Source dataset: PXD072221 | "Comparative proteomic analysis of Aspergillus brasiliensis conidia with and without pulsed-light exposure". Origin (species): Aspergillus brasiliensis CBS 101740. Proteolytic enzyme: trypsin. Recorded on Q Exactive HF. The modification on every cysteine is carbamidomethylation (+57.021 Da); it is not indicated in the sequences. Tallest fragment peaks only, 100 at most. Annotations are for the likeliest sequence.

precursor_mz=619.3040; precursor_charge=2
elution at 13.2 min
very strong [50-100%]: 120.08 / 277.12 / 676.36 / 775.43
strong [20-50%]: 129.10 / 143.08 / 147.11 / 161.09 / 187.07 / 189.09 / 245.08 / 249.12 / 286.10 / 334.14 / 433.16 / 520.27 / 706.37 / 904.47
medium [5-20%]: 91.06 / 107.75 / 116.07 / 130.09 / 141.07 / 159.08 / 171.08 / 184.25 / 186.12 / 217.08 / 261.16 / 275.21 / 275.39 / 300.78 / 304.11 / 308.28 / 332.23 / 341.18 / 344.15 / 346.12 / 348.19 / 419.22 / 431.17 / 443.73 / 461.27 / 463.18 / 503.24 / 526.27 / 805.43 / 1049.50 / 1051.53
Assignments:
147.11,y_1
261.16,y_2
348.19,y_3
419.22,y_4
520.27,y_5
706.37,y_7
805.43,y_8
1049.50,y_10
189.09,b_2
304.11,b_3
433.16,b_4
129.10,y_1-18
130.09,y_1-17
503.24,y_5-17
171.08,b_2-18
286.10,b_3-18
161.09,a_2
344.15,internal DEV
346.12,internal TDE
431.17,internal DEVS
Plausible peptides:
#1 STDEVSVTASNK | strong
Modifications: none; Formula: C49H84N14O23; Calculated monoisotopic mass: 1236.5834 Da; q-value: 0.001; From protein: Nephrocystin 3-like N-terminal domain-containing protein (ASPBRDRAFT_211648, A0A1L9U3L0); Residues: 1120-1131; Taxon: Aspergillus brasiliensis; Specificity: one end was not made by the enzyme